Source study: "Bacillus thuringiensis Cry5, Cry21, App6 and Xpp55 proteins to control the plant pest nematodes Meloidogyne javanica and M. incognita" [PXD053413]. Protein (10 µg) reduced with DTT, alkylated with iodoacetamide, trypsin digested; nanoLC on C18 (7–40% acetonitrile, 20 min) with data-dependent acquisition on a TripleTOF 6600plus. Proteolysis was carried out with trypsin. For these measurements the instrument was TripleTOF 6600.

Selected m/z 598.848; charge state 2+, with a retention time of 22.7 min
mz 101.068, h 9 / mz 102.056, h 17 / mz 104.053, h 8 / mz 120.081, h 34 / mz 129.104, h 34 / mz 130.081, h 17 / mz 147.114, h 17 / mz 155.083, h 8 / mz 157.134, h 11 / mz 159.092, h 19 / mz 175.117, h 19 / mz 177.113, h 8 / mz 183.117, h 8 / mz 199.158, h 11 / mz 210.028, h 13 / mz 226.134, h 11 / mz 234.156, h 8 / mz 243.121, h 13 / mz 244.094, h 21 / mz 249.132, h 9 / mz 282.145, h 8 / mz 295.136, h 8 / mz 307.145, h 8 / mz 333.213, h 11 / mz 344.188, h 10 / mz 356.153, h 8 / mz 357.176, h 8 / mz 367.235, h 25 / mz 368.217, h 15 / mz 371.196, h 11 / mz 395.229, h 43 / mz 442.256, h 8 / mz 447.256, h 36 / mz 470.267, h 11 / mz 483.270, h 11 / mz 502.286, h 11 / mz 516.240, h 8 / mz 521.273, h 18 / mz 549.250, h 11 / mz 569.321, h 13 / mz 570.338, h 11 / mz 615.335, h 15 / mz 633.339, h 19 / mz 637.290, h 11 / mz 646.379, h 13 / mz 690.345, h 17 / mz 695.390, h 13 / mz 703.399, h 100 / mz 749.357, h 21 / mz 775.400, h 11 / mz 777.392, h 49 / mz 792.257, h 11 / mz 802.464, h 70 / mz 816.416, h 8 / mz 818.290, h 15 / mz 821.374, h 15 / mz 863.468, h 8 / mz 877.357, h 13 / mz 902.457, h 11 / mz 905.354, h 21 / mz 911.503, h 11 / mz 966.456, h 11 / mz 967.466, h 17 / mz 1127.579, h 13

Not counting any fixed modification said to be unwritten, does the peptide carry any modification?
Yes. The peptide carries the following: cyclisation to pyroglutamate on the N-terminus.

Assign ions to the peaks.
- y1+, 147.114
- y3+, 333.213
- y6+, 646.379
- y7+, 703.399
- y8+, 802.464
- b3+, 282.145
- b4+, 395.229
- a4+, 367.235
- internal-VGEA, 357.176
- internal-GEAI, 371.196
- Imm-E, 102.056

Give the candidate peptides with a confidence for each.
1) (pyro)-QVAIVGEAIVSK, probability 0.99

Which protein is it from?
Uncharacterized protein (CN398_31480, A0A9X6V598), residues 146 to 157 (not unique: other genes encoding it, 5).

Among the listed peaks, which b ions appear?
b3 and b4.

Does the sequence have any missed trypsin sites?
None present.